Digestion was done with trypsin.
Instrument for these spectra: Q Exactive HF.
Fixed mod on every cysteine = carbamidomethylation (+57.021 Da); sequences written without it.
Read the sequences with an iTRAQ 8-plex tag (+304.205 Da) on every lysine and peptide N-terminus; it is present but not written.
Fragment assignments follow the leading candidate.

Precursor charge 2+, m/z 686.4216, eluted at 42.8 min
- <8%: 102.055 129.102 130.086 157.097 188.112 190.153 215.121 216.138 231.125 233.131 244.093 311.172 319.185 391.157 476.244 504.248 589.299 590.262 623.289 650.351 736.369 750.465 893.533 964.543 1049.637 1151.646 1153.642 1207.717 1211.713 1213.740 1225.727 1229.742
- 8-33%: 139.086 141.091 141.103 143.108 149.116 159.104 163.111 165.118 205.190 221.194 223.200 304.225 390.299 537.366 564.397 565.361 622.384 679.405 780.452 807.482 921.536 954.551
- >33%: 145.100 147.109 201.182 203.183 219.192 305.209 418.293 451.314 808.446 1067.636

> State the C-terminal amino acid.
Lysine (K).

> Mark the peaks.
451.314 -> y1 | 564.397 -> y2 | 750.465 -> y4 | 807.482 -> y5 | 954.551 -> y6 | 418.293 -> b1 | 565.361 -> b2 | 622.384 -> b3 | 679.405 -> b4 | 808.446 -> b5 | 921.536 -> b6 | 390.299 -> a1 | 537.366 -> a2 | 780.452 -> a5 | 893.533 -> a6 | 244.093 -> int GGE | 391.157 -> int FGGE | 102.055 -> imm(E) | 305.209 -> whole tag

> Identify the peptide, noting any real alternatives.
IFGGEIK (confident, 99%)

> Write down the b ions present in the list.
b1, b2, b3, b4, b5 and b6.

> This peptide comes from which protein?
Protein disulfide-isomerase (A0A8C2S2P6), residues 250 to 256 (other genes whose proteins hold it: 3).